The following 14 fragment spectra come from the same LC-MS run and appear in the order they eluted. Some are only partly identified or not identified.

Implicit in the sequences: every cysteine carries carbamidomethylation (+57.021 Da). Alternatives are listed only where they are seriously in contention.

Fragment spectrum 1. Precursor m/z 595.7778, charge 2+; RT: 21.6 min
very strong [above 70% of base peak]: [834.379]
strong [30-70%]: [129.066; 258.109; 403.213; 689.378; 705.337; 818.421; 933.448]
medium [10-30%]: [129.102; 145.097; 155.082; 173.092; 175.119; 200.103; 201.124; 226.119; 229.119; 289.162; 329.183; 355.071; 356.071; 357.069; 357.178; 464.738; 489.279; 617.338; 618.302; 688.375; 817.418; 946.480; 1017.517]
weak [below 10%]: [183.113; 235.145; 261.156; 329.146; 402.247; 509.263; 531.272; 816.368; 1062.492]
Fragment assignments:
- 834.379: y7
- 705.337: y6
- 258.109: b3
- 403.213: y3
- 933.448: y8
- 129.066: b2
- 226.119: int(QP)
- 618.302: y5
- 175.119: y1
- 329.183: a4
- 229.119: int(EV)
- 201.124: int(EV-CO)
- 357.178: b4
- 531.272: y4
- 816.368: y7-H2O
- 1062.492: y9
Candidates, best first:
  GAEVESSQPMR 99%
Elemental formula: C47H79N15O19S | Calculated monoisotopic mass: 1189.5397 Da | Source protein: Cation-independent mannose-6-phosphate receptor (Igf2r, A0A8C2MX50) | Residues: 2426-2436 | Observed mass: 1189.541 Da | Residues the ladder does not order: G1-A2, P9-M10
Probable co-eluting peptide: ATAQEAQSLGGR, charge 2, m/z 594.80; its peaks: b2 173.092, y3 289.162, y4 402.247, y5 489.279, y6 617.338, y7 688.375, y8 817.418

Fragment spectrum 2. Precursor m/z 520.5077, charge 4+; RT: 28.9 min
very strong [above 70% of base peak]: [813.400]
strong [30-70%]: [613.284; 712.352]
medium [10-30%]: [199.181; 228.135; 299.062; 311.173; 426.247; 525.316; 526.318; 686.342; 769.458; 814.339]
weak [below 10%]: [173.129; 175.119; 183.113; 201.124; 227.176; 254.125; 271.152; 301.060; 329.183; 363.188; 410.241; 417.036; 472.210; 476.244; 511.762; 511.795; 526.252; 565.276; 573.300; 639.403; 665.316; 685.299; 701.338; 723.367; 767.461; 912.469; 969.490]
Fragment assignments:
- 686.342: y5
- 472.210: y3
- 565.276: y9^2+
- 665.316: y11^2+
- 175.119: y1
Candidates, best first:
  VHIQGSQAESQEVTICHR 90%
Elemental formula: C85H139N29O30S | Calculated monoisotopic mass: 2077.9963 Da | Observed mass: 2078.002 Da | Residues the ladder does not order: V1-Q7, A8-E9, S10-V13, T14-I15, C16-H17
Probable co-eluting peptide: AGVTVSYSEK, charge 2, m/z 520.77; its peaks: b3 228.135, b4 329.183, y3 363.188, y4 526.252, y5 613.284, y6 712.352, y7 813.400, y8 912.469, y9 969.490

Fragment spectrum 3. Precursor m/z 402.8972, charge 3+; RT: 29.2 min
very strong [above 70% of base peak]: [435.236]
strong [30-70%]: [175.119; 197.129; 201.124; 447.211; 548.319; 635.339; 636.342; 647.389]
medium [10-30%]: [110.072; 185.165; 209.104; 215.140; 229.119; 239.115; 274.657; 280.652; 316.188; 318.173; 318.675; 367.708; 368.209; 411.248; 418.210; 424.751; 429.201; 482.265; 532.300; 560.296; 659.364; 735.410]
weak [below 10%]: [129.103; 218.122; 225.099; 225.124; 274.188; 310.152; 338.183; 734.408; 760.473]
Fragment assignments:
- 435.236: y3
- 447.211: b4
- 548.319: y4
- 175.119: y1
- 647.389: y5
- 560.296: b5
- 418.210: y3-NH3
- 110.072: imm. H
- 659.364: b6
- 429.201: b4-H2O
- 209.104: b2
- 280.652: b5^2+
- 239.115: int(HT)
- 532.300: a5
- 218.122: y3^2+
- 760.473: y6
- 310.152: b3
- 338.183: y2
Candidates, best first:
  AHTHIVIPYR 99%
Elemental formula: C56H87N17O13 | Calculated monoisotopic mass: 1205.6669 Da | Source protein: Amyloid-beta A4 protein (App, A0A8C2MGG8) | Residues: 107-116 | Observed mass: 1205.670 Da | Residues the ladder does not order: A1-H2

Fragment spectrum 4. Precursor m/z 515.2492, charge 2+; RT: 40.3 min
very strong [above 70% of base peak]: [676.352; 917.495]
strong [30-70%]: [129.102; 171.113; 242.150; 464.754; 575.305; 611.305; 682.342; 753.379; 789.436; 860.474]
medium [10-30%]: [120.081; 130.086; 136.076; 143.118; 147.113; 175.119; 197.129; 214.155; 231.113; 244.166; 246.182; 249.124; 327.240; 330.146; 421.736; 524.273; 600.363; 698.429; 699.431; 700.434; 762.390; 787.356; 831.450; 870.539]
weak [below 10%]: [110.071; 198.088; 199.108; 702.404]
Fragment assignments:
- 129.102: y1-H2O
- 611.305: y5
- 753.379: y7
- 682.342: y6
- 246.182: y2
- 249.124: a2
- 147.113: y1
- 330.146: b3-H2O
- 136.076: imm. Y
- 120.081: imm. F
- 524.273: y4
- 130.086: y1-NH3
Candidates, best first:
  EFAASYDVK 99%
Elemental formula: C47H68N10O16 | Calculated monoisotopic mass: 1028.4815 Da | Observed mass: 1028.484 Da | Residues the ladder does not order: E1-F2, Y6-D7
Probable co-eluting peptide: LGALTAEEVK, charge 2, m/z 515.79; its peaks: b2 171.113, b3 242.150, y5 575.305, y6 676.352, y7 789.436, y8 860.474, y9 917.495

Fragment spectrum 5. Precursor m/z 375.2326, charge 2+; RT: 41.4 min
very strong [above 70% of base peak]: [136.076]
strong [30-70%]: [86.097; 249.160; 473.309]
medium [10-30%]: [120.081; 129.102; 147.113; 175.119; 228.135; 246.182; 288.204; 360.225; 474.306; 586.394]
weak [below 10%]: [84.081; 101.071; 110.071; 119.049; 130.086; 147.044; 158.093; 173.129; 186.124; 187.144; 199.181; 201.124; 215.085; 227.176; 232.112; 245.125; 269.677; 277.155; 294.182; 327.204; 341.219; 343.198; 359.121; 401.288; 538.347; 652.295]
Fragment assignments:
- 136.076: imm. Y
- 249.160: a2
- 473.309: y5
- 86.097: imm. L/I
- 129.102: y1-H2O
- 147.113: y1
- 586.394: y6
- 360.225: y4
- 130.086: y1-NH3
- 84.081: imm. K-NH3
- 277.155: b2
- 343.198: y4-NH3
- 327.204: int(IGVG)
- 199.181: int(II-CO)
- 186.124: y2-H2O
- 227.176: int(II)
Candidates, best first:
  YIIGVGK 95%
Elemental formula: C36H60N8O9 | Calculated monoisotopic mass: 748.4483 Da | Observed mass: 748.451 Da | Residues the ladder does not order: G4-G6

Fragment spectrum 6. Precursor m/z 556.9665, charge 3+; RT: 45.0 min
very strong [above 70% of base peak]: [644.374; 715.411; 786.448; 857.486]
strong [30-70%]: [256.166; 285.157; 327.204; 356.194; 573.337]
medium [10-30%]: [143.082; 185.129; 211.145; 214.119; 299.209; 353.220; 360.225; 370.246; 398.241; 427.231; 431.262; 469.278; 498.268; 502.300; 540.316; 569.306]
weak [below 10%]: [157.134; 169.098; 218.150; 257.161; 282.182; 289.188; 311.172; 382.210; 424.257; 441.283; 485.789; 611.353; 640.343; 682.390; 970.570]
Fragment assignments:
- 257.161: y2-H2O
Candidates, best first:
  AELEIQKDALEPGQK 60%
Observed mass: 1667.878 Da
Probable co-eluting peptide: AAIAAAAAAAAAAK, charge 2, m/z 556.83; its peaks: b2 143.082, y2 218.150, b3 256.166, y3 289.188, b4 327.204, y4 360.225, b5 398.241, y5 431.262, b6 469.278, y6 502.300, b7 540.316, y7 573.337, b8 611.353, y8 644.374, b9 682.390, y9 715.411, y10 786.448, y11 857.486, y12 970.570

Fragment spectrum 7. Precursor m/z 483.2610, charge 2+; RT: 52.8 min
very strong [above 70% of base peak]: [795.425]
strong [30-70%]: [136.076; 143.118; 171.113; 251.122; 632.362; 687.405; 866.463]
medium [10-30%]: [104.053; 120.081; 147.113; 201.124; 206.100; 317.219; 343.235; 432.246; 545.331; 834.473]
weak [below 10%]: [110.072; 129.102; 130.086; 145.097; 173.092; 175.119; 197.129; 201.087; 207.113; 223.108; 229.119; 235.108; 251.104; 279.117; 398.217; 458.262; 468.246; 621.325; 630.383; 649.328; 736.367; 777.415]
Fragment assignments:
- 687.405: y7
- 251.122: a2
- 343.235: y3
- 834.473: y8
- 104.053: imm. M
- 120.081: imm. F
- 147.113: y1
- 129.102: y1-H2O
- 279.117: b2
- 630.383: y6
- 130.086: y1-NH3
Candidates, best first:
  MFGSSLPVK 99%
Elemental formula: C44H72N10O12S | Calculated monoisotopic mass: 964.5052 Da | Observed mass: 964.507 Da | Residues the ladder does not order: S4-L6, P7-V8
Probable co-eluting peptide: VAYSLDGLK, charge 2, m/z 483.27; its peaks: b2 171.113, y3 317.219, y4 432.246, y5 545.331, y6 632.362, y7 795.425, y8 866.463

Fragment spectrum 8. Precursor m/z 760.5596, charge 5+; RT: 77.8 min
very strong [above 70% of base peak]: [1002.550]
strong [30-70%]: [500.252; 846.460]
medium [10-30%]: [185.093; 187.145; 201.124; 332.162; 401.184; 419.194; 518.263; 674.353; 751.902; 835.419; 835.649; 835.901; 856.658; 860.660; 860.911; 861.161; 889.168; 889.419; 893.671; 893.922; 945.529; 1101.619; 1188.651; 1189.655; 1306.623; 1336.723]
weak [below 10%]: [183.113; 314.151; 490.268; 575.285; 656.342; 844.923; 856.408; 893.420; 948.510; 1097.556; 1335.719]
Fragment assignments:
- 332.162: a3
- 201.124: a2
- 835.901: y14-H2O^2+
- 1097.556: y9
- 844.923: y14^2+
Candidates, best first:
  EVMTVDHTSTNLEWLHGCPPPYHTFEEPTFVK 60%
Observed mass: 3797.762 Da
Probable co-eluting peptide: SPFSVGVSPSLDLSK, charge 2, m/z 760.41; its peaks: b2 185.093, b4 419.194, b5 518.263, b6 575.285, b7 674.353, y8 846.460, y9 945.529, y10 1002.550, y11 1101.619, y12 1188.651, y13 1335.719

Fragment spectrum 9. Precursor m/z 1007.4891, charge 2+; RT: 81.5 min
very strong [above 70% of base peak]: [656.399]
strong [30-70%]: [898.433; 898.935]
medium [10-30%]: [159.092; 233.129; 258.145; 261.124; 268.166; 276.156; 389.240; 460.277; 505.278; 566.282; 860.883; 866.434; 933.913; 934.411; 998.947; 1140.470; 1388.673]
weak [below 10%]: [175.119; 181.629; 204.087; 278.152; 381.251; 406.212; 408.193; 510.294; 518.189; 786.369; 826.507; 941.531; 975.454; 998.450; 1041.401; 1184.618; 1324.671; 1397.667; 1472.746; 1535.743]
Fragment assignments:
- 656.399: y6
- 898.935: y16^2+ iso1
- 898.433: y16^2+
- 261.124: int(PY)
- 233.129: int(PY-CO)
- 460.277: y4
- 268.166: int(AVP)
- 1388.673: y13
- 276.156: y2
- 389.240: y3
- 866.434: y16-CH4SO^2+
- 258.145: y2-H2O
- 1184.618: y11
- 941.531: y9
- 408.193: int(PYF)
- 1535.743: y14
- 381.251: int(PVAI)
- 510.294: int(PVAIE)
- 1324.671: y13-CH4SO
- 826.507: y8
Candidates, best first:
  FAPYFGM(+15.99)NEDAVPVAIEK 99%
Elemental formula: C93H136N20O28S | Calculated monoisotopic mass: 2012.9554 Da | Source protein: Carboxylic ester hydrolase (LOC100769145, A0A9J7FJ68) | Residues: 405-422 | Observed mass: 2012.964 Da | Residues the ladder does not order: F1-A2, P3-Y4, G6-M7, N8-E9, A11-V12, P13-V14, E17-K18

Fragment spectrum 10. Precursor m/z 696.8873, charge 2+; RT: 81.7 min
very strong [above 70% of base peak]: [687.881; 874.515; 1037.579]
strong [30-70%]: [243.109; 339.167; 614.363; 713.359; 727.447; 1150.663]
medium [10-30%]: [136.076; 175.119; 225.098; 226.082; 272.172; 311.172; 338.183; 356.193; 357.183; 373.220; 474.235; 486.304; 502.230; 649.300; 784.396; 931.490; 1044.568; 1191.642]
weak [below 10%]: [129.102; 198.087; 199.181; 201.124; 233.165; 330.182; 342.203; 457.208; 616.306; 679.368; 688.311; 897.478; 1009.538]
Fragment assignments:
- 874.515: y7
- 687.881: parent-H2O^2+
- 1037.579: y8
- 727.447: y6
- 614.363: y5
- 1150.663: y9
- 339.167: b3-NH3
- 243.109: b2
- 502.230: b4-NH3
- 356.193: b3
- 136.076: imm. Y
- 272.172: y2
- 373.220: y3
- 225.098: b2-H2O
- 226.082: b2-NH3
- 486.304: y4
- 338.183: b3-H2O
- 175.119: y1
- 649.300: b5-NH3
Candidates, best first:
  QNLYFIQLTPR 99%
Elemental formula: C65H101N17O17 | Calculated monoisotopic mass: 1391.7561 Da | Observed mass: 1391.760 Da | Residues the ladder does not order: Q1-N2

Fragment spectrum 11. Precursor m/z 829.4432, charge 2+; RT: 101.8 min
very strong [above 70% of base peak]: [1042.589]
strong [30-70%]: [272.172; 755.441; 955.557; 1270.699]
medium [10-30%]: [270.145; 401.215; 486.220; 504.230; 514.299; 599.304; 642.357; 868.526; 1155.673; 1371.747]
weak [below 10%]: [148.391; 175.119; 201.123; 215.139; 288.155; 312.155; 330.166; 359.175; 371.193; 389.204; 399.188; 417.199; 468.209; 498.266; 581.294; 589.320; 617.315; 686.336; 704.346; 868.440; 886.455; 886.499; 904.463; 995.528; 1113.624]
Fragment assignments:
- 886.499: y9
- 1113.624: y11
- 868.440: b7-NH3
- 359.175: b3
Candidates, best first:
  VMQWNILAQALGEGK 60%
Observed mass: 1656.872 Da
Probable co-eluting peptide: SSLTDISSLLQIEPR, charge 2, m/z 829.95; its peaks: y1 175.119, y2 272.172, b3 288.155, b4 389.204, y3 401.215, b5 504.230, y4 514.299, b6 617.315, y5 642.357, b7 704.346, y6 755.441, y7 868.526, b9 904.463, y8 955.557, y9 1042.589, y10 1155.673, y11 1270.699, y12 1371.747

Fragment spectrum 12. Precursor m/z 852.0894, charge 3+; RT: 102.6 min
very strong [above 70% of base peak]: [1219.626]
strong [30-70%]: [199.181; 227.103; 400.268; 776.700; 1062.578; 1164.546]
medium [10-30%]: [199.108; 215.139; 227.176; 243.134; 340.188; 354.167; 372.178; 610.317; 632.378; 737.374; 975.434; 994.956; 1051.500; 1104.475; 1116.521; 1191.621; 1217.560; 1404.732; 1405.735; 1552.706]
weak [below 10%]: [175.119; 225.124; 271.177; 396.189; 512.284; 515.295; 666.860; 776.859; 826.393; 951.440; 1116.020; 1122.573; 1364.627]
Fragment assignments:
- 776.700: y20^3+
- 1164.546: y20^2+
- 400.268: y3
- 199.181: a2
- 975.434: y8
- 1051.500: y18^2+
- 994.956: y17^2+
- 1104.475: y9
- 340.188: int(IPE)
- 1552.706: y13
- 1116.521: y19^2+ iso1
- 1217.560: y10
- 227.176: b2
- 951.440: y16^2+
- 1364.627: y11
- 515.295: y4
- 1116.020: y19^2+
- 776.859: y13^2+
- 175.119: y1
- 826.393: y14^2+
Candidates, best first:
  IIPEISSYVSTFLEGCQDDPKR 99%
Elemental formula: C112H176N28O38S | Calculated monoisotopic mass: 2553.2421 Da | Source protein: Myb-binding protein 1A isoform X3 (Mybbp1a, A0A9J7GDD4) | Residues: 347-368 | Observed mass: 2553.246 Da | Residues the ladder does not order: S7-Y8, S10-T11, G15-D18, P20-K21
Probable co-eluting peptide: AAGVNVEPFWPGLFAK, charge 2, m/z 851.95; its peaks: b6 512.284, y6 632.378, y9 1062.578, y10 1191.621, y12 1404.732

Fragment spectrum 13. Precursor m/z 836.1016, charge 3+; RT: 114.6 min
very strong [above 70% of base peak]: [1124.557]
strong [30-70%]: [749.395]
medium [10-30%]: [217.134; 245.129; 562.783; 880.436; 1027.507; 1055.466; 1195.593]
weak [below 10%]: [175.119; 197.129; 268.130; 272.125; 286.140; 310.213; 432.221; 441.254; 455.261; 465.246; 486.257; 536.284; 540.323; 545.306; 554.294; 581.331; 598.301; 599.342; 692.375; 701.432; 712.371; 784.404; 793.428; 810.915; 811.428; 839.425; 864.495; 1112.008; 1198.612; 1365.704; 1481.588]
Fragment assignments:
- 1124.557: y9
- 749.395: y6
- 1195.593: y10
- 880.436: y7
- 562.783: y9^2+
- 1027.507: y8
- 245.129: int(PF)
- 217.134: int(PF-CO)
- 272.125: b3-H2O
- 545.306: y4
- 839.425: y16^2+
- 598.301: y10^2+
- 1365.704: y12
- 310.213: int(PVI)
- 692.375: y5
- 1198.612: b13
- 581.331: b6-H2O
- 432.221: y3
- 599.342: b6
- 540.323: int(PVIMV)
- 486.257: b5
- 197.129: int(PV)
- 175.119: y1
- 441.254: int(PVIM)
- 810.915: y15^2+
- 712.371: b7-H2O
Candidates, best first:
  STTPVIMVGPGTGIAPFMGFIQER 99%
Elemental formula: C113H180N28O32S2 | Calculated monoisotopic mass: 2505.2760 Da | Observed mass: 2505.283 Da | Residues the ladder does not order: S1-V5, M7-V8, P10-T12, Q22-E23

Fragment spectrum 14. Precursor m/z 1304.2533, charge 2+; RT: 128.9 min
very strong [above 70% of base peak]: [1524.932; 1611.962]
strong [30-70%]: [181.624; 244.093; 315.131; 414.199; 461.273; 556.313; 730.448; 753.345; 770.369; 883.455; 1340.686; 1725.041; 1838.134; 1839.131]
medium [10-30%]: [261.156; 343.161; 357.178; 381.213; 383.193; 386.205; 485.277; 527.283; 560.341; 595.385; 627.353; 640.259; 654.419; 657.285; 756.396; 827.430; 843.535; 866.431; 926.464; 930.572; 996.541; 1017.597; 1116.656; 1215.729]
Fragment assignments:
- 1524.932: y16
- 1611.962: y17
- 315.131: b3
- 770.369: b7
- 1839.131: y19 iso1
- 1725.041: y18
- 244.093: b2
- 414.199: b4
- 730.448: y8
- 461.273: y5
- 883.455: b8
- 753.345: b7-NH3
- 1838.134: y19
- 1215.729: y13
- 1017.597: y11
- 866.431: b8-NH3
- 560.341: y6
- 657.285: b6
- 640.259: b6-NH3
- 1116.656: y12
- 343.161: int(VEN)
- 996.541: b9
- 261.156: y3
- 930.572: y10
- 595.385: int(PLVVVS)
- 843.535: y9
- 357.178: int(ENI)
- 386.205: a4
Candidates, best first:
  DQAVENILLSPLVVVSSLGLVSLGGK 99%
Elemental formula: C117H203N29O37 | Calculated monoisotopic mass: 2606.4895 Da | Source protein: Serpin H1 (A0A8C2N2D8) | Residues: 60-85 | Observed mass: 2606.492 Da | Residues the ladder does not order: D1-Q2, E5-N6, P11-V13, G19-L20, S22-L23, G24-K26

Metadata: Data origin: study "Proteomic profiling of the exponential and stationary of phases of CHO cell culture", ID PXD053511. Sampled organism(s): Cricetulus griseus. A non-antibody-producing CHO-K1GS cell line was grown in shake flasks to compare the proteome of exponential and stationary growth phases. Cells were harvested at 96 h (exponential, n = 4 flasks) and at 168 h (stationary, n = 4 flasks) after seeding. Sample details: strain: CHO-K1GS (non-antibody producing); material: cell pellet; medium: CD FortiCHO with 4 mM L-glutamine; treatment: cycloheximide before harvest; dose: 100 µg/ml for 5 min; time: 96 h (exponential phase). Digestion: trypsin. The fragmentation method was HCD, and the measurements were made on Orbitrap Eclipse.